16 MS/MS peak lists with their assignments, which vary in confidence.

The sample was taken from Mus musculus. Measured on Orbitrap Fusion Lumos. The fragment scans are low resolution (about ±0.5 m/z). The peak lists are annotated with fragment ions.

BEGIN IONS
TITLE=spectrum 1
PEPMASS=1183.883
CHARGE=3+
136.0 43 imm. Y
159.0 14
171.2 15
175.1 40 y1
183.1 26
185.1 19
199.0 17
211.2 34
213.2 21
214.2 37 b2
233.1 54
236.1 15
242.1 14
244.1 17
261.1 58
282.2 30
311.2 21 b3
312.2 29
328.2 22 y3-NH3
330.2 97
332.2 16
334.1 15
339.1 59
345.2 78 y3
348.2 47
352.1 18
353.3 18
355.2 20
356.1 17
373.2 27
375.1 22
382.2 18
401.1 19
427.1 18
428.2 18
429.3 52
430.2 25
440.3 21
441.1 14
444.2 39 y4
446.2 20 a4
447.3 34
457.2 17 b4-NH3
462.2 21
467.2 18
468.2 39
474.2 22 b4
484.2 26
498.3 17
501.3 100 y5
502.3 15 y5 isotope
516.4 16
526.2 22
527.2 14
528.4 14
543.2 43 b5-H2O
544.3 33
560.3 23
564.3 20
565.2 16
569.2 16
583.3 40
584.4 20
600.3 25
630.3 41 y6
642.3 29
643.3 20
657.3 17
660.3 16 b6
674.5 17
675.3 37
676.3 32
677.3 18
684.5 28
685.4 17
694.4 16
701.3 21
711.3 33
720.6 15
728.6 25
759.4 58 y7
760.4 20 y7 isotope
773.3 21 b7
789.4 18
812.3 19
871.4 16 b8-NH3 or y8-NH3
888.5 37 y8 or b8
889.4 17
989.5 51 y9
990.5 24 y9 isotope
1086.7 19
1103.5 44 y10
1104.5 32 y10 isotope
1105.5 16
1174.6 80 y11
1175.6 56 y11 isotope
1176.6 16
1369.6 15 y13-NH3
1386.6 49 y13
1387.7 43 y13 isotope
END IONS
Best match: VNPYSVIDITPLQEDQPSS[Phospho]PDANTEEEGVGLR
Posterior probability: 0.85
Alternatives: VNPYSVIDITPLQEDQPS[Phospho]SPDANTEEEGVGLR 0.10

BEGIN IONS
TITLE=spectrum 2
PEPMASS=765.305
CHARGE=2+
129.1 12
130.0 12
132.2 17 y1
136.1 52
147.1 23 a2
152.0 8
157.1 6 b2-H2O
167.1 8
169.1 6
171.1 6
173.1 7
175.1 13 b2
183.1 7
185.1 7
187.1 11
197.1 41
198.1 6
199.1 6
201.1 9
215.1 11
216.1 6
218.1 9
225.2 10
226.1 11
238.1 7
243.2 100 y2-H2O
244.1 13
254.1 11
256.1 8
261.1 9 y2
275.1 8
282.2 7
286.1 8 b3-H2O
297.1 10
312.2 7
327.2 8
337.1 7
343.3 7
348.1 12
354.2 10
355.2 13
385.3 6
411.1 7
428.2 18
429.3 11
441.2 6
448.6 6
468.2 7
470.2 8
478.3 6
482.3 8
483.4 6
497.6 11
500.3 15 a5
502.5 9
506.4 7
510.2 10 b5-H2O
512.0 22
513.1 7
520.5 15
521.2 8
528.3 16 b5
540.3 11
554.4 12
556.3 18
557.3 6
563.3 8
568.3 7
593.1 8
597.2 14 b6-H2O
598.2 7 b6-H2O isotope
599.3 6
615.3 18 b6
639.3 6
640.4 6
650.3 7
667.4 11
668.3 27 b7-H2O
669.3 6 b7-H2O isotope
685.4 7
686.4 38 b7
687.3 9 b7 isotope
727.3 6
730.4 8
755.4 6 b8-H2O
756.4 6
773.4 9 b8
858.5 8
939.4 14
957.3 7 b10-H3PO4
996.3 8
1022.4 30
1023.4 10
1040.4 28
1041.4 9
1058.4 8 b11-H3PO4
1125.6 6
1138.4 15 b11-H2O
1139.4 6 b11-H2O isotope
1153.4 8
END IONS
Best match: SSESHSASS[Phospho]DTIEL
Posterior probability: 0.80
Alternatives: SSESHSAS[Phospho]SDTIEL 0.10; SSESHSASSDT[Phospho]IEL 0.10

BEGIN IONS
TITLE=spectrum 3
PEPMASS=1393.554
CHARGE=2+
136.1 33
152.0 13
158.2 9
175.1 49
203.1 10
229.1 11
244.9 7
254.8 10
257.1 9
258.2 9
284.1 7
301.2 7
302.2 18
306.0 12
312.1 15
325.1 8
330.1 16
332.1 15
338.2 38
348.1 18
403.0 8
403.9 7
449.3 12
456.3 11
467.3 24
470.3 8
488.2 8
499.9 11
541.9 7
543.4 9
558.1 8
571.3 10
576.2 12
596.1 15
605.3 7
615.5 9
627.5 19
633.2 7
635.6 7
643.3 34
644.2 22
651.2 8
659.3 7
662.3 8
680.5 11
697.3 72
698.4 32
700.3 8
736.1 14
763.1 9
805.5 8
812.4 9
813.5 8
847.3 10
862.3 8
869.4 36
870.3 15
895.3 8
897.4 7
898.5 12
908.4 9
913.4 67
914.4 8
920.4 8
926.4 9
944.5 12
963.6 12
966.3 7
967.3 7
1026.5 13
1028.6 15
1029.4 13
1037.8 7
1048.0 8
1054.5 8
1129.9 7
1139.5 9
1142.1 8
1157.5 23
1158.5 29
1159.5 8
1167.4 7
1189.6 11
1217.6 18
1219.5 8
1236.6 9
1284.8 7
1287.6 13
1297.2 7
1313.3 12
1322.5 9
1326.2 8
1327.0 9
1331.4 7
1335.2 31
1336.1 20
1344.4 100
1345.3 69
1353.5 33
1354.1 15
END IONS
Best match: unknown

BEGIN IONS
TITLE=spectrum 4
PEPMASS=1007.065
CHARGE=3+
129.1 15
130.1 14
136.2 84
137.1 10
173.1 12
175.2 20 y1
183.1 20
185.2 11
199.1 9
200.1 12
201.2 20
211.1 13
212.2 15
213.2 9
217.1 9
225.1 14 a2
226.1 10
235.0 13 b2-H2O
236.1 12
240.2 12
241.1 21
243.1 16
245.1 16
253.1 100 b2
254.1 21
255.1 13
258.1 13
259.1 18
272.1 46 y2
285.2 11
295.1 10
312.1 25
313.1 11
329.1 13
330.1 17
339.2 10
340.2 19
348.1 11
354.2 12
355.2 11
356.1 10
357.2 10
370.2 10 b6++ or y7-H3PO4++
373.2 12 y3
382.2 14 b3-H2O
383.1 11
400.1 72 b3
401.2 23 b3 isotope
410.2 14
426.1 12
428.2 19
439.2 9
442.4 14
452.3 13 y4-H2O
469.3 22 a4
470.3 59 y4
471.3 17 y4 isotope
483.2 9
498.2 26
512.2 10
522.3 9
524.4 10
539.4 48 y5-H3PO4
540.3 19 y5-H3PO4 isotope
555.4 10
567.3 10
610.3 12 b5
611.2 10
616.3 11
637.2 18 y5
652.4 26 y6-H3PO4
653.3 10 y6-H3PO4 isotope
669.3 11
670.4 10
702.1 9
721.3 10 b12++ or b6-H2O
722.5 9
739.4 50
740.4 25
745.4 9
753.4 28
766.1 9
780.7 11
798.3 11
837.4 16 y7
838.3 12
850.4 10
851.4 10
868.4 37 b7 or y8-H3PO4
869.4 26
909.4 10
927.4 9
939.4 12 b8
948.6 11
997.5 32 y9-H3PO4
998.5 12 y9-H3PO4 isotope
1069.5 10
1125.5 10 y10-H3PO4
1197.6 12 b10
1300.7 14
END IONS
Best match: DHFPIEEAEEEDTSS[Phospho]QEESIS[Phospho]PTPR
Posterior probability: 0.30
Alternatives: DHFPIEEAEEEDTS[Phospho]SQEESIS[Phospho]PTPR 0.25; DHFPIEEAEEEDT[Phospho]SSQEESIS[Phospho]PTPR 0.25; anything else 0.20

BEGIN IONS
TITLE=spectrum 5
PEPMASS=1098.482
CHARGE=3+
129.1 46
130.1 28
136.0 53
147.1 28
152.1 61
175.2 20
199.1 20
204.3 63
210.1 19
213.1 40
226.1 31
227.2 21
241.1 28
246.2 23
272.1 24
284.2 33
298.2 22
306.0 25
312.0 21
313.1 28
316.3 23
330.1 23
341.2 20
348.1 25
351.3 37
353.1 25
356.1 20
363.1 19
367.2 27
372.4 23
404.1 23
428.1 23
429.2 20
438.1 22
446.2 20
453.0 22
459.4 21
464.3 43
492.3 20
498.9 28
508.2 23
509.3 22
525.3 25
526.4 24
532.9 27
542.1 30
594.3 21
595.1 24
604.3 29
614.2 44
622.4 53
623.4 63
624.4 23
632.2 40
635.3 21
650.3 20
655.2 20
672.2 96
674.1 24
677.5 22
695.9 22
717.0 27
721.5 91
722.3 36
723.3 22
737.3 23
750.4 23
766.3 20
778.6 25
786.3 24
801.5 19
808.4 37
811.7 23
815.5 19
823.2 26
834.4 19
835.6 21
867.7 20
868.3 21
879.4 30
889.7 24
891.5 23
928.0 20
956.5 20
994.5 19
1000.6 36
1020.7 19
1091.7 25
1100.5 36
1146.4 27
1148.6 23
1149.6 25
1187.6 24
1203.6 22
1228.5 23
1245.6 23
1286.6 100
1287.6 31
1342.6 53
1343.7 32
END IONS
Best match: no confident match

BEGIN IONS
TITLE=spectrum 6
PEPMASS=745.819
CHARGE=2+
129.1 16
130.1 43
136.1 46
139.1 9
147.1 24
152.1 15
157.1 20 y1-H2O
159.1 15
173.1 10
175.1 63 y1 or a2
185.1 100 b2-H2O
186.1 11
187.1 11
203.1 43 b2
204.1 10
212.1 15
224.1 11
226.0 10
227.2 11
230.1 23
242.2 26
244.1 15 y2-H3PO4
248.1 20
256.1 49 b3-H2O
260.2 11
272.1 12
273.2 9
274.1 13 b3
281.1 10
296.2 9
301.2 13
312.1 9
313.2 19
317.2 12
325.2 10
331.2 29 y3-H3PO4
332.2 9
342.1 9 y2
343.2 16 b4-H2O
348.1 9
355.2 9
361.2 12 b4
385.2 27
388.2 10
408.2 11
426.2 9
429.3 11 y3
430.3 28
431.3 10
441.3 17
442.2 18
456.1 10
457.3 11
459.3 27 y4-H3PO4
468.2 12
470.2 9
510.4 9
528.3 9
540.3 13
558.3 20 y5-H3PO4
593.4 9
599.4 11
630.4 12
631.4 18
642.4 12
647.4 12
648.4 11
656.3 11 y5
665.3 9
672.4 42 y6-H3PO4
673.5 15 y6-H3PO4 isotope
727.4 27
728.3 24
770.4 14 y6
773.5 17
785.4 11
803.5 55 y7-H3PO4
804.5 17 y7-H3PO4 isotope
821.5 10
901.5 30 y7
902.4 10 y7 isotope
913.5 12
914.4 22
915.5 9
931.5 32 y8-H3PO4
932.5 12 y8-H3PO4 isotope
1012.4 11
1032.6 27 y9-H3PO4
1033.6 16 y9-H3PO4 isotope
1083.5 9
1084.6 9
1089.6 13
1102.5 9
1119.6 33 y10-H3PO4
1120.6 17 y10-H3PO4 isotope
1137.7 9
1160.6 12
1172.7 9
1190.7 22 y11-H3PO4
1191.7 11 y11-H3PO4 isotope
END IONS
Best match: TTASTQMNVQSS[Phospho]R
Posterior probability: 0.95

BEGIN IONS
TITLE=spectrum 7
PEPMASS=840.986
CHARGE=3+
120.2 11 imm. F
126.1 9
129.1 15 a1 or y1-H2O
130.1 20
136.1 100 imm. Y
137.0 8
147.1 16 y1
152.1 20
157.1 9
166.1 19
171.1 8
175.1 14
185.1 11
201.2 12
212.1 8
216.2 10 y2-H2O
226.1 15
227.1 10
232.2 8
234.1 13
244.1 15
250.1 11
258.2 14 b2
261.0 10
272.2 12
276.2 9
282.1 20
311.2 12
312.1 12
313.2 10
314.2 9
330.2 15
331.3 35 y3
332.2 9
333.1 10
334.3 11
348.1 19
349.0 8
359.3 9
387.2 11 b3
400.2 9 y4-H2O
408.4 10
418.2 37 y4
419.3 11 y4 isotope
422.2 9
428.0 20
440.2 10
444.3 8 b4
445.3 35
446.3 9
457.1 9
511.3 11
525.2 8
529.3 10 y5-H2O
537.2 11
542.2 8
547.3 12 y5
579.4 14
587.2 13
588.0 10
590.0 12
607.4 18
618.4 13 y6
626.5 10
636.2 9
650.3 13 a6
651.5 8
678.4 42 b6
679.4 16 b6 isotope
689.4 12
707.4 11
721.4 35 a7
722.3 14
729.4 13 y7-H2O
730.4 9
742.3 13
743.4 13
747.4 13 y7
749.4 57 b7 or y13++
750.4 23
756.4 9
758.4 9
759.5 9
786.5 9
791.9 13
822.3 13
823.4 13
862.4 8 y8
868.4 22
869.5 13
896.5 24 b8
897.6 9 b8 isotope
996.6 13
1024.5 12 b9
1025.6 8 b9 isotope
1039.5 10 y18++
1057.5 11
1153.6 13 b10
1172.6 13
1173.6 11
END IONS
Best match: RTEGYAAFQEDS[Phospho]S[Phospho]GDEAESPSK
Posterior probability: 0.99

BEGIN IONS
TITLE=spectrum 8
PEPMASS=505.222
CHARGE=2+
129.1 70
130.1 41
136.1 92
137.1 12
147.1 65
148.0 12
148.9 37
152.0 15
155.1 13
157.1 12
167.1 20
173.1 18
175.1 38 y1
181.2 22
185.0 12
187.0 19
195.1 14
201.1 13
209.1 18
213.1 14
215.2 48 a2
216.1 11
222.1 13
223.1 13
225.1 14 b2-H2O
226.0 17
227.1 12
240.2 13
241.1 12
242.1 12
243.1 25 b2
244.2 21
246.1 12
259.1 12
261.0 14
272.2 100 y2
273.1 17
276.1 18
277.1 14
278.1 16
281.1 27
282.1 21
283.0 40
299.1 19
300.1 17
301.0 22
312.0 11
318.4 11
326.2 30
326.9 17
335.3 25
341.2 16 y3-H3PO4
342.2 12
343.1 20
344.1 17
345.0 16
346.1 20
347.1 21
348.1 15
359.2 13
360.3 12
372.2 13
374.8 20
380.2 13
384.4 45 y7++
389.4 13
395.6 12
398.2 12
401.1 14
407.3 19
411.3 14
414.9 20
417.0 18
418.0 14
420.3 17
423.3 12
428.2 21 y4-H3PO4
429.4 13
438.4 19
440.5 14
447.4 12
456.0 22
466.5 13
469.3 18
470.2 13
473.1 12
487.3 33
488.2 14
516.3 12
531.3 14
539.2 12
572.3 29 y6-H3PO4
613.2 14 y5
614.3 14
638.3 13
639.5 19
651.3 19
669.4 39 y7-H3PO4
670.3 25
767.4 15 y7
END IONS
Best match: IEPGSSS[Phospho]PR
Posterior probability: 0.55
Alternatives: IEPGSS[Phospho]SPR 0.30; IEPGS[Phospho]SSPR 0.10

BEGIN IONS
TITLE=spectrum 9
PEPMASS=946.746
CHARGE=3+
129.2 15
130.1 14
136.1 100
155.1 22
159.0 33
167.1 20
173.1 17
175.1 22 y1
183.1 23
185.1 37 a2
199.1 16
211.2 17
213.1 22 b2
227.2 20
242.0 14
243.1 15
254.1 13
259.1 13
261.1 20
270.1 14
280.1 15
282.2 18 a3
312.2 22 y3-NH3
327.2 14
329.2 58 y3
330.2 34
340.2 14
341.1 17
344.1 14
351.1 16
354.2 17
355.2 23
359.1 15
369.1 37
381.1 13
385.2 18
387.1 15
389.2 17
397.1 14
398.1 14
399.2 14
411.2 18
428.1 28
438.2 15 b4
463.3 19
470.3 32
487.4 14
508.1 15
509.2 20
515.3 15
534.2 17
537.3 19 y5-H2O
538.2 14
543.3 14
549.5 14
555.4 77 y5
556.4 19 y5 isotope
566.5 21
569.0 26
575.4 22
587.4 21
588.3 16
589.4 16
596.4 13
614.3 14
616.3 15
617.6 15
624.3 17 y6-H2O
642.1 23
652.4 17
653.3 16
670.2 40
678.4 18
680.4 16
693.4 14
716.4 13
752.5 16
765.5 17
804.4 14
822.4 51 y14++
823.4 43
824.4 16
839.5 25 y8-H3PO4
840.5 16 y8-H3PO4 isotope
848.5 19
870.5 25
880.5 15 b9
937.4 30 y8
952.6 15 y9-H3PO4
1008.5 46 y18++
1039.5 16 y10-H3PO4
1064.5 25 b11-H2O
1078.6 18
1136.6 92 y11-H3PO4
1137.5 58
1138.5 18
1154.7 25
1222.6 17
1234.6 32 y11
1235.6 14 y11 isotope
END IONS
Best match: DPPQQSGLGDSLES[Phospho]IPSLS[Phospho]QSPEPGR
Posterior probability: 0.40
Alternatives: DPPQQSGLGDSLES[Phospho]IPSLSQS[Phospho]PEPGR 0.30; DPPQQSGLGDS[Phospho]LESIPSLS[Phospho]QSPEPGR 0.15; DPPQQSGLGDS[Phospho]LESIPSLSQS[Phospho]PEPGR 0.10

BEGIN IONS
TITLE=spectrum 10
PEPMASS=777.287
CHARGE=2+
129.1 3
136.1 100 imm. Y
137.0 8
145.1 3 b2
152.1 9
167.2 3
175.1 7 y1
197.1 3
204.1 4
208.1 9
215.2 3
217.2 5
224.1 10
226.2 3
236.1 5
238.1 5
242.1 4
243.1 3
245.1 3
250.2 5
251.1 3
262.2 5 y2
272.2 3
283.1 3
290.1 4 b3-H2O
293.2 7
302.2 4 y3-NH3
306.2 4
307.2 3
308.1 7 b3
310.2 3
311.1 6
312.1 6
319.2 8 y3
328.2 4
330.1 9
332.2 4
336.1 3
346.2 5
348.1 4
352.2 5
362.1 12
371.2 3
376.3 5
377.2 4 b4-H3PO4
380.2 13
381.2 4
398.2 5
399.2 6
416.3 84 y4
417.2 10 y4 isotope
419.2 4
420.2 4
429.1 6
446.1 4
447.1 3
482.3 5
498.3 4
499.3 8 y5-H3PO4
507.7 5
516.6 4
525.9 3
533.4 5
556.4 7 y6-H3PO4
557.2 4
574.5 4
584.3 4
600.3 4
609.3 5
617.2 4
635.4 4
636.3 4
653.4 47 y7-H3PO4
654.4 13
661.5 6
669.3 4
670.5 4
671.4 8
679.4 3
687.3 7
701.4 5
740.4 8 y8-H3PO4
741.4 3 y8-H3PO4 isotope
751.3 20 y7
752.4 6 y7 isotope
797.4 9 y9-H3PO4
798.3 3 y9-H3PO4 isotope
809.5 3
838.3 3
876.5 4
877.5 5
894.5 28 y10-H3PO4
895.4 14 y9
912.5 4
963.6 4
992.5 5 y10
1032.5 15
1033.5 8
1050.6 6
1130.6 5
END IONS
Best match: SGYS[Phospho]SPGSPGT[Phospho]PGSR
Posterior probability: 0.50
Alternatives: SGYSS[Phospho]PGSPGT[Phospho]PGSR 0.45

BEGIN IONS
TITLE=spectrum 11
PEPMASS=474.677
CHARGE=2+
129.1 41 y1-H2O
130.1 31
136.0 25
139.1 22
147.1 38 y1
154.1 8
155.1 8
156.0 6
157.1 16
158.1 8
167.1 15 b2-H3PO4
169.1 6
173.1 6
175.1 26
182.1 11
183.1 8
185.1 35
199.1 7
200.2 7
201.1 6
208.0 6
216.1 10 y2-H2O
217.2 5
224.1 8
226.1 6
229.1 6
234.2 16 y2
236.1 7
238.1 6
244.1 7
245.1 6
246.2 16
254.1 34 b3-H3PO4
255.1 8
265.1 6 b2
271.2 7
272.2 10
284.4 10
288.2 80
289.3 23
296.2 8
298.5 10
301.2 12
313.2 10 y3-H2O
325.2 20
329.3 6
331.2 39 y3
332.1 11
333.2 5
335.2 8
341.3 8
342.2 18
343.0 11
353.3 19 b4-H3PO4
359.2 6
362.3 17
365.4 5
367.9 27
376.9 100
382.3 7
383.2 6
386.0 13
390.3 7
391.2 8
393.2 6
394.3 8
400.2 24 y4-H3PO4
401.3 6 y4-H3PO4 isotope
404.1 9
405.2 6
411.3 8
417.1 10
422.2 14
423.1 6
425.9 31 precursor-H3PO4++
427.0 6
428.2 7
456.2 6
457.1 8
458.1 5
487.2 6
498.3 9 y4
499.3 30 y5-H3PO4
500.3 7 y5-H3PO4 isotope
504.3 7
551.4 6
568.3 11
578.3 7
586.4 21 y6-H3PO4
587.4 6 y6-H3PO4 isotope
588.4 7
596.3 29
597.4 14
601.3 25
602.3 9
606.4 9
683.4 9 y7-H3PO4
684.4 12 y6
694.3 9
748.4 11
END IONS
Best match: S[Phospho]PSVS[Phospho]PSK
Posterior probability: 0.95

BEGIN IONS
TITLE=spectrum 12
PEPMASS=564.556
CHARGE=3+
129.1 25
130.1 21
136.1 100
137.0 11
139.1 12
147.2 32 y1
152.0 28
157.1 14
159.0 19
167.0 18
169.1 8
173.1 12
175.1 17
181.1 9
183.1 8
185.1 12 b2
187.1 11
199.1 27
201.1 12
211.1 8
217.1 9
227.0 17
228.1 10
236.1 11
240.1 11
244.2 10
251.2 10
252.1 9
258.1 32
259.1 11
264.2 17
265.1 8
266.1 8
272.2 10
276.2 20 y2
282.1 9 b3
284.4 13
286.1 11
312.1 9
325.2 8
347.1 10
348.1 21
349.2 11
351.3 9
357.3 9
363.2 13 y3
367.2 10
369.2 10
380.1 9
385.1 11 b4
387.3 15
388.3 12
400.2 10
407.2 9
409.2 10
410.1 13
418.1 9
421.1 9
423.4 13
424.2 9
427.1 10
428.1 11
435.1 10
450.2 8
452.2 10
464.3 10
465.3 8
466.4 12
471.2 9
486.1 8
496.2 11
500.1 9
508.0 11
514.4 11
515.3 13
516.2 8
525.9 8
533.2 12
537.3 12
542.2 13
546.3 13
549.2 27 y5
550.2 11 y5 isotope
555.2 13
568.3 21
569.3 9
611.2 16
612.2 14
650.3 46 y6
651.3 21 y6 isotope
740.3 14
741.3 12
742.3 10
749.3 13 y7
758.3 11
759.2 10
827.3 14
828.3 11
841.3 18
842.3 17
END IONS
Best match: SPPCEDFS[Phospho]VTGESEK
Posterior probability: 0.65
Alternatives: S[Phospho]PPCEDFSVTGESEK 0.30

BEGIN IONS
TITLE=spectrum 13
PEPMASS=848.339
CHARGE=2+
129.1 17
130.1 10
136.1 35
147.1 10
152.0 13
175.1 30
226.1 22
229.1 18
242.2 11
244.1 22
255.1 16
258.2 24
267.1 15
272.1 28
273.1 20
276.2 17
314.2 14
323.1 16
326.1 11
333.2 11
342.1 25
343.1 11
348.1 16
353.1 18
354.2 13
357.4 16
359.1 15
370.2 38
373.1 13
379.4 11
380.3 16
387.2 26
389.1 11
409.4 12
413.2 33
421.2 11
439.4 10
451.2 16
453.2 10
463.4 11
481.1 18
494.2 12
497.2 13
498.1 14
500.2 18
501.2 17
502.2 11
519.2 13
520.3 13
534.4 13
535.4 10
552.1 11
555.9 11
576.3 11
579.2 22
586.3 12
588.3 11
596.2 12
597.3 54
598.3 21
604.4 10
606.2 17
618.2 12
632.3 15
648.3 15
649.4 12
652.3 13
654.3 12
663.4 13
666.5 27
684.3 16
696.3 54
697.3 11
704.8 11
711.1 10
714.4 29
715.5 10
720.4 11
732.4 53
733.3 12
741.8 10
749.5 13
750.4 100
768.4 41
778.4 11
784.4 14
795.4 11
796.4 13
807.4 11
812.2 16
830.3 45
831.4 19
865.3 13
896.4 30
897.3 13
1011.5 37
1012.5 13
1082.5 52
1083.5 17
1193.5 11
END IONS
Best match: unassigned

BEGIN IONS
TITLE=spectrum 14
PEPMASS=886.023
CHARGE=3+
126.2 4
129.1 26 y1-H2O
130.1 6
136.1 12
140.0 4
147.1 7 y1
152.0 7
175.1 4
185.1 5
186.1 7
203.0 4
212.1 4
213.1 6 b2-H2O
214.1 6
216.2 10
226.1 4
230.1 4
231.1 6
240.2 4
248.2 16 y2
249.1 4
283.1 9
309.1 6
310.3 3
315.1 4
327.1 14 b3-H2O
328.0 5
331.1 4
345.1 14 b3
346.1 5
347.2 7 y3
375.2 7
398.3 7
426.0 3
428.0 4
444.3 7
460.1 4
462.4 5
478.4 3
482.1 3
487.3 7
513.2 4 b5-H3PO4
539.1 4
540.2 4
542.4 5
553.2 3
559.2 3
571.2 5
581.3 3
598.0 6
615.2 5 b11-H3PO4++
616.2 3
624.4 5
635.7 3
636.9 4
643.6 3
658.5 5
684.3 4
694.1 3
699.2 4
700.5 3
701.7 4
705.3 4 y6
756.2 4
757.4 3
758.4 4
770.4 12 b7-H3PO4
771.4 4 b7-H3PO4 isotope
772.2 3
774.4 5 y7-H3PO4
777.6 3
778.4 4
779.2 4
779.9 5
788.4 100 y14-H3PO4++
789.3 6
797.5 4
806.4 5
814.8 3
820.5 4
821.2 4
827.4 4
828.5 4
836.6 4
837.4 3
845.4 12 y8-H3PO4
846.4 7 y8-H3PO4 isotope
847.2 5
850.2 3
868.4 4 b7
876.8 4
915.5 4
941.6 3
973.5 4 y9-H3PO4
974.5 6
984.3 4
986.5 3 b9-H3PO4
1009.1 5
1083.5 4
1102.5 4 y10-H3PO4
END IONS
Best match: ETNVS[Phospho]KEDTDQEEKAS[Phospho]NEDVTK
Posterior probability: 0.95

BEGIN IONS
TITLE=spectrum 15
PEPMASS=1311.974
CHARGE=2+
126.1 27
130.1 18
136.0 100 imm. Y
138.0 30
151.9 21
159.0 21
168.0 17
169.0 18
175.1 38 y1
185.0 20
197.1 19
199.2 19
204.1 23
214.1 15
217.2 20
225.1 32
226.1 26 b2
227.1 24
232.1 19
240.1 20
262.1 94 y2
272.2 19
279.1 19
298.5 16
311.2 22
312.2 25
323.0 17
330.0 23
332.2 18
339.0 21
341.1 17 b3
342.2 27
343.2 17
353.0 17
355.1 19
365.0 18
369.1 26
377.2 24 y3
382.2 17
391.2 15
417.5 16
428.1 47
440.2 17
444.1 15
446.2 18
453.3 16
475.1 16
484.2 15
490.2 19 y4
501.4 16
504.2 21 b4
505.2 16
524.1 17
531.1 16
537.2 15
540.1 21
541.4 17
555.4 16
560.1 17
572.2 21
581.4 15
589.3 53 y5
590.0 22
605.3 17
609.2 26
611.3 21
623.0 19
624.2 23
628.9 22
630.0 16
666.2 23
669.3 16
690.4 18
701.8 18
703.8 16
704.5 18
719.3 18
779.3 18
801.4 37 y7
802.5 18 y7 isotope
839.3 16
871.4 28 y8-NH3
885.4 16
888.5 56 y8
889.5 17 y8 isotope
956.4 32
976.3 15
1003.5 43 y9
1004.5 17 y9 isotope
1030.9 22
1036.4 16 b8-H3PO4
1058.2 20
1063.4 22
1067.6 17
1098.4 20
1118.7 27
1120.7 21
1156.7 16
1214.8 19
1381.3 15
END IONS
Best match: KPDYS[Phospho]S[Phospho]S[Phospho]EEELDDSPDVLDSR
Posterior probability: 0.75
Alternatives: KPDY[Phospho]S[Phospho]S[Phospho]SEEELDDSPDVLDSR 0.10; KPDY[Phospho]S[Phospho]SS[Phospho]EEELDDSPDVLDSR 0.05; KPDY[Phospho]SS[Phospho]S[Phospho]EEELDDSPDVLDSR 0.05

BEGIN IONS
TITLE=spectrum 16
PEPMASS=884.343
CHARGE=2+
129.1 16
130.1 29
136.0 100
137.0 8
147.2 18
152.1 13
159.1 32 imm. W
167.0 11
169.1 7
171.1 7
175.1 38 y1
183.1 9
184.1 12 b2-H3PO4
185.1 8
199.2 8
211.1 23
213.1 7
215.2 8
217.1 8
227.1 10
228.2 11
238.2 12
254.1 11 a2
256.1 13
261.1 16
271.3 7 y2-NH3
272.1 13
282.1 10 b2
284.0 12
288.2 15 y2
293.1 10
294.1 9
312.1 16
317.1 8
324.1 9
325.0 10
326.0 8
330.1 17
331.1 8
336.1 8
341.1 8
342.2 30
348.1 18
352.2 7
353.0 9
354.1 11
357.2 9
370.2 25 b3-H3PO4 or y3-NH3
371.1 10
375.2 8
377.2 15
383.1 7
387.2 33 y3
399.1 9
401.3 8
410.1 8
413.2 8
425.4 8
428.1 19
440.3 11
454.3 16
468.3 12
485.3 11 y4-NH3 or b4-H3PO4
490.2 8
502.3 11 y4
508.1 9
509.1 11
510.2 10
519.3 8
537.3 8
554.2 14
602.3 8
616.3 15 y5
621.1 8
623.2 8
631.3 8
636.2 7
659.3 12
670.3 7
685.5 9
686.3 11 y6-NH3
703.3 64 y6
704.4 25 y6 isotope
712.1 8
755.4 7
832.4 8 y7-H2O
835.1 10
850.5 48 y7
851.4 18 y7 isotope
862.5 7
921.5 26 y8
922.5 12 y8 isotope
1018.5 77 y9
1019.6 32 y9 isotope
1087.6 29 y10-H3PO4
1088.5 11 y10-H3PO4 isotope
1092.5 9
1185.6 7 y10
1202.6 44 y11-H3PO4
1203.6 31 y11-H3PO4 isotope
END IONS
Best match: NS[Phospho]WDS[Phospho]PAFSNDVIR
Posterior probability: 0.99